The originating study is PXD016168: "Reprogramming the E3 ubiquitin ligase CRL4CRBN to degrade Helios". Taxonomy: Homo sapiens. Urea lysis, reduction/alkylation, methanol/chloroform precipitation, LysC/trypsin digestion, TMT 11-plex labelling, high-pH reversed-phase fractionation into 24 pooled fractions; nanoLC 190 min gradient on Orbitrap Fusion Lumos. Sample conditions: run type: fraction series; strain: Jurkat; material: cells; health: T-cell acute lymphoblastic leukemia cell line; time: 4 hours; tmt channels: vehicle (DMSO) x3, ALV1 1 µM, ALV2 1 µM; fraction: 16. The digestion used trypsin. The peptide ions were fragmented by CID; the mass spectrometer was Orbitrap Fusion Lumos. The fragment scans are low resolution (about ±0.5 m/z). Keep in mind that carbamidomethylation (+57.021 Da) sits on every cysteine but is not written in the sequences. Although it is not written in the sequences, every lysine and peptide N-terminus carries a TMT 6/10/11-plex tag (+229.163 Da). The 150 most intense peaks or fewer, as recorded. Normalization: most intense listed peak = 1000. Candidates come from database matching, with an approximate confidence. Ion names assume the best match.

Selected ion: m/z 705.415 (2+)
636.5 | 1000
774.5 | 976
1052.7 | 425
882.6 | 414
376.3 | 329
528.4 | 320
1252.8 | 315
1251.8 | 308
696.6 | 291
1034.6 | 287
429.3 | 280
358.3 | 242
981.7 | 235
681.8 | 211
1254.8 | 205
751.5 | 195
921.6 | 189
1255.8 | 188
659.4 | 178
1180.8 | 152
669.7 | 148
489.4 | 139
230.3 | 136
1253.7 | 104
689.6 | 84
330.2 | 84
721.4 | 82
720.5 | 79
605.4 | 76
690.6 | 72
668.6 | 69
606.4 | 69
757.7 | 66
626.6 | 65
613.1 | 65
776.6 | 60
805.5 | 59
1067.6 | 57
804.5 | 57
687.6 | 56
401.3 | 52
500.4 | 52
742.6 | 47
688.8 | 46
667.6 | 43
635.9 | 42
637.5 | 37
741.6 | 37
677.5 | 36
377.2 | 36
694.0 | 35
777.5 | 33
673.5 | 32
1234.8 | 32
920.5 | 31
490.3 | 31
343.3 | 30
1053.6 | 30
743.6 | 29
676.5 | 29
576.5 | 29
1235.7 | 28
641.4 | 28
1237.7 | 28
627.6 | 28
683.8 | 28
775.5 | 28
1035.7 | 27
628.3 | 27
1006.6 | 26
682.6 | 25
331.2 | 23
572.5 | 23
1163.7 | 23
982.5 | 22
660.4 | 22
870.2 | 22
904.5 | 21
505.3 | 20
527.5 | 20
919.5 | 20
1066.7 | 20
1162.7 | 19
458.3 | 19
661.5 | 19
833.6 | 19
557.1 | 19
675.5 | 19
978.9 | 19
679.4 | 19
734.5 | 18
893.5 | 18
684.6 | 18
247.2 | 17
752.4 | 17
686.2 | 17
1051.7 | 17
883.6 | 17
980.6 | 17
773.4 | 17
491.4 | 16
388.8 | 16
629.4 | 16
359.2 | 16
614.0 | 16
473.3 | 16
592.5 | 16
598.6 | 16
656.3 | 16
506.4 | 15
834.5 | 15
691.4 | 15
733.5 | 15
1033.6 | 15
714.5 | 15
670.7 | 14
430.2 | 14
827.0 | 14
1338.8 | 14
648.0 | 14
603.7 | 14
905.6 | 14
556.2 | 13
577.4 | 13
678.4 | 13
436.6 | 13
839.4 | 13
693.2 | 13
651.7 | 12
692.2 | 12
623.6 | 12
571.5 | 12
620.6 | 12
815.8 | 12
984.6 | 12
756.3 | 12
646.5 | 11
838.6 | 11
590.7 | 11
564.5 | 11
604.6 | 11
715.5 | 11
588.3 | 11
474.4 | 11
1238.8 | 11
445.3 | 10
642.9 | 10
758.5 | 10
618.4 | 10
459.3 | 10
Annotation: y(1) +K 376.3, y(2) +I 489.4, y(3) +F 636.5, y(4) +D 751.5, y(5) +M 882.6, y(6) +V 981.7, y(7) +A 1052.7, b(1) +Q 358.3, b(2) +A 429.3, b(3) +V 528.4, b(4) +M 659.4, b(5) +D 774.5, b(6) +F 921.6, b(7) +I 1034.6, b(4)-H2O 641.4, b(6)-NH3 904.5, a(1) 330.2, a(2) 401.3, a(3) 500.4, a(7) 1006.6, prec-H2O++ 696.6, b(1) M+1 359.2, y(1) M+1 377.2, b(2) M+1 430.2, y(2) M+1 490.3, y(3) M+1 637.5, b(4) M+1 660.4, y(4) M+1 752.4, b(5) M+1 775.5, y(5) M+1 883.6, b(6)-NH3 M+1 905.6, y(6) M+1 982.5, y(7) M+1 1053.6
Suggested sequence: QAVMDFIK [very strong]
Mods: only the fixed ones
Chemical formula: C59[13C]8H110N12[15N]2O16S
Calculated monoisotopic mass: 1408.8154 Da
Backbone bonds with an ion: 7 of 7
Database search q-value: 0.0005
From protein: DNA polymerase kappa (POLK, Q9UBT6)
Protein positions: 340-347